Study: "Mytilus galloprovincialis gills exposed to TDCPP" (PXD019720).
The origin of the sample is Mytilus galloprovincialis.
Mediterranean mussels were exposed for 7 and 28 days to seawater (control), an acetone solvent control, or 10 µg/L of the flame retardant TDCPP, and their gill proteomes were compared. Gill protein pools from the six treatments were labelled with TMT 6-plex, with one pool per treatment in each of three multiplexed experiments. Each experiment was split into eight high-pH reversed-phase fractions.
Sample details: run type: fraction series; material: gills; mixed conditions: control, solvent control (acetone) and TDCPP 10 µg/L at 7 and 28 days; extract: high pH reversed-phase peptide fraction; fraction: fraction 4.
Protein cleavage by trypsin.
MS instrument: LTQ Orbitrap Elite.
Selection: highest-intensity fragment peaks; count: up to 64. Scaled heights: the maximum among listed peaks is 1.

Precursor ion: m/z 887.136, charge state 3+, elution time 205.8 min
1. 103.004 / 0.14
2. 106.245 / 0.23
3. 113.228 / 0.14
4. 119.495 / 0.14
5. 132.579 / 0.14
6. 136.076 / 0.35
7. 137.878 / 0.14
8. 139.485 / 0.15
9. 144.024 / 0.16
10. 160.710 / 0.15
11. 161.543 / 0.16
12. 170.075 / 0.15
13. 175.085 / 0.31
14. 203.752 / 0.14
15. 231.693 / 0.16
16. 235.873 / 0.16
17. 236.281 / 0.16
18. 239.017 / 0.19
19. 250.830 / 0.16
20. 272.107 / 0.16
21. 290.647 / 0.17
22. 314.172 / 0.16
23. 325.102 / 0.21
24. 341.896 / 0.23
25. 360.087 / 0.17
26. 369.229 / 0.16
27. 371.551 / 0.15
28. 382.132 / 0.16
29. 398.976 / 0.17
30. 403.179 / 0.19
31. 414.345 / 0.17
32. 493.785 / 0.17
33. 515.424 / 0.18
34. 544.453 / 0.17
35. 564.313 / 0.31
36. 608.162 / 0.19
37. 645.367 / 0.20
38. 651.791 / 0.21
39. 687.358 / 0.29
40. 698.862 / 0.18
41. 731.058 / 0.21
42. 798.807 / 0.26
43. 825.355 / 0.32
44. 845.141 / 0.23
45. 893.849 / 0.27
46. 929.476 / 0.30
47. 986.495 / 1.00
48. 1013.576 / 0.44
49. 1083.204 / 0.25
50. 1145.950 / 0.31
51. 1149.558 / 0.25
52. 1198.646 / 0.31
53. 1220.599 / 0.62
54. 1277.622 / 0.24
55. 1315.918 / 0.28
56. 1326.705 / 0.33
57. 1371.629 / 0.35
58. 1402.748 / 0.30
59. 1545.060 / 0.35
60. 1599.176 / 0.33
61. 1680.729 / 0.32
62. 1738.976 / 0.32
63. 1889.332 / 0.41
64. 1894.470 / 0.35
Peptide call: [+229.1629]-GLGLDEN[+0.9840]GYAIQNAAGLVGQELAR
Conf.: likely, 65%
Not ruled out: something else, long shot, 35%
Marked peaks:
1. 103.004 / 0.14 [none]
2. 106.245 / 0.23 [none]
3. 113.228 / 0.14 [none]
4. 119.495 / 0.14 [none]
5. 132.579 / 0.14 [none]
6. 136.076 / 0.35 [Y immonium]
7. 137.878 / 0.14 [none]
8. 139.485 / 0.15 [none]
9. 144.024 / 0.16 [none]
10. 160.710 / 0.15 [none]
11. 161.543 / 0.16 [none]
12. 170.075 / 0.15 [none]
13. 175.085 / 0.31 [none]
14. 203.752 / 0.14 [none]
15. 231.693 / 0.16 [none]
16. 235.873 / 0.16 [none]
17. 236.281 / 0.16 [none]
18. 239.017 / 0.19 [none]
19. 250.830 / 0.16 [none]
20. 272.107 / 0.16 [none]
21. 290.647 / 0.17 [none]
22. 314.172 / 0.16 [ELA internal]
23. 325.102 / 0.21 [none]
24. 341.896 / 0.23 [none]
25. 360.087 / 0.17 [none]
26. 369.229 / 0.16 [none]
27. 371.551 / 0.15 [none]
28. 382.132 / 0.16 [none]
29. 398.976 / 0.17 [none]
30. 403.179 / 0.19 [none]
31. 414.345 / 0.17 [none]
32. 493.785 / 0.17 [none]
33. 515.424 / 0.18 [none]
34. 544.453 / 0.17 [none]
35. 564.313 / 0.31 [none]
36. 608.162 / 0.19 [none]
37. 645.367 / 0.20 [none]
38. 651.791 / 0.21 [none]
39. 687.358 / 0.29 [none]
40. 698.862 / 0.18 [none]
41. 731.058 / 0.21 [none]
42. 798.807 / 0.26 [none]
43. 825.355 / 0.32 [none]
44. 845.141 / 0.23 [none]
45. 893.849 / 0.27 [none]
46. 929.476 / 0.30 [b7]
47. 986.495 / 1.00 [b8]
48. 1013.576 / 0.44 [y10]
49. 1083.204 / 0.25 [none]
50. 1145.950 / 0.31 [none]
51. 1149.558 / 0.25 [b9]
52. 1198.646 / 0.31 [y12]
53. 1220.599 / 0.62 [b10]
54. 1277.622 / 0.24 [none]
55. 1315.918 / 0.28 [none]
56. 1326.705 / 0.33 [y13]
57. 1371.629 / 0.35 [none]
58. 1402.748 / 0.30 [none]
59. 1545.060 / 0.35 [none]
60. 1599.176 / 0.33 [none]
61. 1680.729 / 0.32 [none]
62. 1738.976 / 0.32 [none]
63. 1889.332 / 0.41 [none]
64. 1894.470 / 0.35 [none]